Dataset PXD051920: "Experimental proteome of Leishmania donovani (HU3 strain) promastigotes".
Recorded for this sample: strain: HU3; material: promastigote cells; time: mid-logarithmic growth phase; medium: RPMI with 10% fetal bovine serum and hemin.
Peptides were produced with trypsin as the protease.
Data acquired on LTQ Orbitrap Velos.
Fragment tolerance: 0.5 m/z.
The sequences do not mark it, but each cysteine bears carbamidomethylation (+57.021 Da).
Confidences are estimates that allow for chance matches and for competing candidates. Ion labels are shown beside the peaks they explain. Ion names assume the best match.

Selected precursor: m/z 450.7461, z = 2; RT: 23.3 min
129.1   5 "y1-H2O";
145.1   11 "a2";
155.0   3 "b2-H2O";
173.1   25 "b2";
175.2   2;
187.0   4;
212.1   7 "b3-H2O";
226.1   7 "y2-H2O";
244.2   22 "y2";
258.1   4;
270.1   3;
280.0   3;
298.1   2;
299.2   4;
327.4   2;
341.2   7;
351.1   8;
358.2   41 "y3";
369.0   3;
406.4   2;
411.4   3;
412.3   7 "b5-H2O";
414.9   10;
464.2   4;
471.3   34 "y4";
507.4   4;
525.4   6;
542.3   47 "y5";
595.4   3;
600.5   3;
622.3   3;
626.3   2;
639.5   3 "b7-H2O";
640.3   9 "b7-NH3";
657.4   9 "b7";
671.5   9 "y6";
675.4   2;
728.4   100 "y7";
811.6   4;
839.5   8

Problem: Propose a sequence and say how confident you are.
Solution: ATGEALNPK (prob. 0.99)

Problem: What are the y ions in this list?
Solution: y2, y3, y4, y5, y6 and y7.